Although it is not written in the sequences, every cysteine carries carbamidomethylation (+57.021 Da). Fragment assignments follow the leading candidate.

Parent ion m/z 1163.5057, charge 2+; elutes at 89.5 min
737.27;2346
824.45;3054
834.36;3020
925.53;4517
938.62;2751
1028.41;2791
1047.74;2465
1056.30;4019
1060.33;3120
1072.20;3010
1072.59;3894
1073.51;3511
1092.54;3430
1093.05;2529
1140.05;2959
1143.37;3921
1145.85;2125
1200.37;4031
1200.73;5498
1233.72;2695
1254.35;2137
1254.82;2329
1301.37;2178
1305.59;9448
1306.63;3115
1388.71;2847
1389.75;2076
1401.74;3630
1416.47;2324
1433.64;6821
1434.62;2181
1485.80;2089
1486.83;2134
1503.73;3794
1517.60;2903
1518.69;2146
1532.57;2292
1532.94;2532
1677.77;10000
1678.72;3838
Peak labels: [(737.27, "y6"), (824.45, "y7 +S"), (925.53, "y8 +T"), (1072.59, "y9 +F"), (1143.37, "y10 +A"), (1200.73, "y11 +G"), (1388.71, "y13 +ST"), (1517.60, "y14 +E"), (1677.77, "y15 +C"), (938.62, "b8"), (1254.82, "b12"), (1401.74, "b13 +F"), (1389.75, "y13 isotope"), (1518.69, "y14 isotope"), (1678.72, "y15 isotope")]
ID: TGVEYVCESTGAFTSTESCLK
Match confidence: confident, 99%
Modified residues: only the fixed ones
Calculated monoisotopic mass: 2325.0141 Da
Precursor mass error: -7.4 ppm
Explained intensity: 41%
Cleavages seen: 9 of 20
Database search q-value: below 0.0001
Precursor neutral mass: 2324.997 Da
Order not shown by the fragments: T1-V6, S9-T10, T16-K21

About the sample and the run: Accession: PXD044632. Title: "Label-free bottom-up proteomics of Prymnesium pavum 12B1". This sample is of Prymnesium parvum origin. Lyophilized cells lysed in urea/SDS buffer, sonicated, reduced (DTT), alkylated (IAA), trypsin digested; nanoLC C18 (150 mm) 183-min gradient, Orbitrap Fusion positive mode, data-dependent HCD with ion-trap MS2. Enzymatic digestion was performed using trypsin. The instrument in this experiment was Orbitrap Fusion; ions were fragmented by CID. Fragment m/z values are accurate only to about 0.5.